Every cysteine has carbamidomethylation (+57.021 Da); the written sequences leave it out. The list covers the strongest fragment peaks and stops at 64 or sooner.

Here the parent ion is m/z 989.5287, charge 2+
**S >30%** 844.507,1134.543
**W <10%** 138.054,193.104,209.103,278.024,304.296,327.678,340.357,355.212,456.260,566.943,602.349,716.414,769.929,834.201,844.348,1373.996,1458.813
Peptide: [Acetyl]-GFFRMPQLDLSWLGLR
Confidence in the match: uncertain, 60%
Next best: none found
Peak annotations:
844.507 y(7)
1134.543 b(9)

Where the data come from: The sample was taken from Mus musculus. The sample: strain: LLCsr; tumor type: lung cancer; extract: membrane-enriched fraction. Protein cleavage by trypsin. Peptides were fragmented with HCD and the spectra were recorded on Q Exactive.